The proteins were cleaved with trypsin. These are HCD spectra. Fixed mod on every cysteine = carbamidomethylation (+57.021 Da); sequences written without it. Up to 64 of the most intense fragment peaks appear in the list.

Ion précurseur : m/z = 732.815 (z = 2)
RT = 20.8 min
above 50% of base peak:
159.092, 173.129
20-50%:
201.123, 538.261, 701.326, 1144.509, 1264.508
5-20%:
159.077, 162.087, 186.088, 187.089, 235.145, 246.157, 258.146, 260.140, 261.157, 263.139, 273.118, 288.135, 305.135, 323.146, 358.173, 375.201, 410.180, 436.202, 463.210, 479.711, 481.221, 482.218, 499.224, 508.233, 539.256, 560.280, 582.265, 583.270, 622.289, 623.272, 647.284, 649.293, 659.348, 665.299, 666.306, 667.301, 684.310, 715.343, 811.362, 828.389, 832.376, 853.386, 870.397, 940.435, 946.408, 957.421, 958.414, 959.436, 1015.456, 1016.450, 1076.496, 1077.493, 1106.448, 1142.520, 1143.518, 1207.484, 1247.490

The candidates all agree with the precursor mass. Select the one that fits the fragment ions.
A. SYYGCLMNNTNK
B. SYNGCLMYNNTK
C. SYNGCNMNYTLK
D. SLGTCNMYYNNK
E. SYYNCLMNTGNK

Final answer: D, SLGTCNMYYNNK. For the b and y ions, the match counts are 1 for A, 0 for B, 0 for C, 11 for D and 1 for E.

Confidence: very strong
What each peak is: y2 (261.157) | y3 (375.201) | y4 (538.261) | y5 (701.326) | y6 (832.376) | y7 (946.408) | y8 (1106.448) | y9 (1207.484) | y10 (1264.508) | b2 (201.123) | b3 (258.146) | y3-NH3 (358.173) | y5-NH3 (684.310) | y10-NH3 (1247.490) | a2 (173.129)